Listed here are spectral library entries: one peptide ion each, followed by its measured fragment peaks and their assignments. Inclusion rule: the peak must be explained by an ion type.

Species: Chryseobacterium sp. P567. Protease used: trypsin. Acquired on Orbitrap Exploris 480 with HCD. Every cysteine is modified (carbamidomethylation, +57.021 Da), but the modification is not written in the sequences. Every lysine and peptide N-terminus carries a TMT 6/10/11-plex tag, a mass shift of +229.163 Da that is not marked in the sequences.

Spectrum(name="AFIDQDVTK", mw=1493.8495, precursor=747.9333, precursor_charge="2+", mass=[120.081,230.170,273.212,301.207,359.119,376.276,420.280,448.276,477.323,533.364,561.359,576.391,676.386,691.418,738.926,776.448,801.466,802.449,804.442,819.476,916.489,917.477,919.471,934.502,990.543,1018.538,1047.587,1101.575,1119.587,1194.656], int=[42,1000,240,546,26,414,145,620,405,106,266,565,829,222,140,37,52,118,126,475,24,32,689,406,36,210,245,28,118,272], ion=["imm. F","intact tag","a1","b1","int. DQD","y1","a2","b2","y2","a3","b3","y3","b4","y4","p-18(2+)","a5","y5-18","y5-17","b5","y5","y6-18","y6-17","b6","y6","a7","b7","y7","b8-18","b8","y8"])
Conf.: almost certain, 99%

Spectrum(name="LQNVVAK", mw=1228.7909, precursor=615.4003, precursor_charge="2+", mass=[230.170,315.259,343.254,376.276,443.318,447.313,471.312,546.381,585.359,606.890,645.449,656.428,684.427,759.492,783.493,854.525,887.553], int=[1000,192,298,391,82,240,184,252,189,231,122,136,234,162,225,124,217], ion=["intact tag","a1","b1","y1","a2","y2","b2","y3","b3","p-17(2+)","y4","a4","b4","y5","b5","b6","y6"])
Conf.: almost certain, 99%

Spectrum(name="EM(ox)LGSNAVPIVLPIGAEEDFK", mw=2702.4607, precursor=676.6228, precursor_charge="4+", mass=[120.080,230.170,258.108,310.212,376.275,423.296,506.245,523.343,638.370,767.411,877.427,948.461,1024.511,1047.527,1234.649], int=[684,418,69,340,1000,86,78,273,222,117,86,154,111,77,216], ion=["imm. F","intact tag","int. GAE","int. VPI","y1","int. PIVL","b2","y2","y3","y4","b6","b7","y7","b8","y9"])
Conf.: almost certain, 99%

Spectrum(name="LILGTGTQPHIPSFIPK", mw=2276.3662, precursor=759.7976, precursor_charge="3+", mass=[110.071,120.081,167.081,185.092,207.124,230.114,230.170,235.119,314.150,315.259,332.160,343.254,348.203,376.276,445.244,456.338,473.328,569.422,586.412,615.365,615.859,624.369,626.444,680.911,727.492,733.483,784.512,820.512,857.567,867.549,885.560,917.564,985.624,995.608,1013.618,1030.648], int=[165,55,20,29,469,20,219,276,48,32,97,94,47,94,25,108,1000,104,77,20,24,265,62,39,81,27,95,44,23,55,153,579,67,99,500,35], ion=["imm. H","imm. F","int. PS-18","int. PS","int. PH-28","int. TQ","intact tag","int. PH","int. PSF-18","a1","int. PSF","b1","int. PHI","y1","int. IPSF","b2","y2","b3","y3","b10-18(2+)","b10-17(2+)","b10(2+)","b4","b11(2+)","b5","y4","b6","y5","a7","b7-18","b7","y6","a8","b8-18","b8","y7"])
Conf.: almost certain, 99%

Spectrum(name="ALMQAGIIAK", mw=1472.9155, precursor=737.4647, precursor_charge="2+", mass=[200.103,230.170,242.149,260.107,273.212,301.207,355.233,370.209,373.191,376.276,386.297,388.166,414.292,447.313,517.337,545.332,560.397,645.395,673.390,673.479,716.433,728.463,728.952,730.502,744.427,801.447,801.539,886.538,912.572,914.532,929.597,1027.616,1060.638,1098.654,1173.722], int=[23,1000,25,31,299,809,18,23,34,528,199,20,841,667,90,599,605,166,680,146,92,65,177,609,356,551,544,187,134,644,339,398,402,199,249], ion=["int. QA","intact tag","int. AGI","int. MQ","a1","b1","int. AGII","int. QAGI","int. LMQ","y1","a2","int. MQAG","b2","y2","a3","b3","y3","a4","b4","y4","a5","p-18(2+)","p-17(2+)","y5","b5","b6","y6","a7","y7-17","b7","y7","b8","y8","b9","y9"])
Conf.: almost certain, 99%

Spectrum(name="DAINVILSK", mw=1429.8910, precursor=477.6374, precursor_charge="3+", mass=[230.170,345.197,376.275,388.239,416.234,445.299,463.307,501.324,529.318,558.381,576.391,615.366,643.360,689.475,714.433,742.429,855.512], int=[123,32,222,22,192,18,562,28,225,44,651,57,1000,116,121,439,56], ion=["intact tag","b1","y1","a2","b2","y2-18","y2","a3","b3","y3-18","y3","a4","b4","y4","a5","b5","b6"])
Conf.: almost certain, 99%